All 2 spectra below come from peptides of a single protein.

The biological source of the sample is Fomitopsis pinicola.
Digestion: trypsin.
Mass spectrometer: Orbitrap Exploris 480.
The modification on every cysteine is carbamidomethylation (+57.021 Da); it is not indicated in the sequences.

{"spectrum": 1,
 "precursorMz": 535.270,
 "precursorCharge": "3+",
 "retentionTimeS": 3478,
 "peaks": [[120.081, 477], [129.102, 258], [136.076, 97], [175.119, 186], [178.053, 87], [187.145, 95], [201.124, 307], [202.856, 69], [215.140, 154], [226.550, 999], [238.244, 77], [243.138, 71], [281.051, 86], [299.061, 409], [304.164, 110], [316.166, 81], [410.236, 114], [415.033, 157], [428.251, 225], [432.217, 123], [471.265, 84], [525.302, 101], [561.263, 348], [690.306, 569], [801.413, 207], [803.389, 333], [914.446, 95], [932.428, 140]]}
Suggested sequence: DLKAPFELEEQER
Estimated confidence: almost certain, 99%
Peak identities:
y1: 175.119
y2: 304.164
y3: 432.217
y4: 561.263
y5: 690.306
y6: 803.389
y7: 932.428
b4: 428.251
b5: 525.302
b7: 801.413
b4-H2O: 410.236
a2: 201.124
APF internal: 316.166
imm(F): 120.081

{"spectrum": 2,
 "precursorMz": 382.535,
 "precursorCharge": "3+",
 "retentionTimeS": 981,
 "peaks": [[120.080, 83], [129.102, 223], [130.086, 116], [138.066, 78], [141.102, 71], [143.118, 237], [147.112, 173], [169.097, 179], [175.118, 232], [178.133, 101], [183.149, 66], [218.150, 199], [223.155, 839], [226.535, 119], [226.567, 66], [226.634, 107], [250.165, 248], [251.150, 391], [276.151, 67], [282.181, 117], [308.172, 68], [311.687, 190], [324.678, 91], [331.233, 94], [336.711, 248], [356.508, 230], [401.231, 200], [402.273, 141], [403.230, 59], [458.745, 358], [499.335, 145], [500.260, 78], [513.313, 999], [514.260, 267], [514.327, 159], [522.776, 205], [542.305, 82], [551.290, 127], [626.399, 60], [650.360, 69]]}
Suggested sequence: TQDEIRVER
Estimated confidence: almost certain, 99%
Peak identities:
y1: 175.118
y3: 403.230
y5^2+: 336.711
y6^2+: 401.231
y7^2+: 458.745
y8^2+: 522.776
y4-NH3: 542.305
y8-NH3^2+: 514.260

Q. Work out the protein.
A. L-lactate dehydrogenase (cytochrome) (FOMPIDRAFT_1058029, S8FSM8, Fomitopsis schrenkii).

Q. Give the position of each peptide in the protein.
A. TQDEIRVER (96-104), DLKAPFELEEQER (282-294).

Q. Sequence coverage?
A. They cover 4% of the protein, 22 of its 504 residues.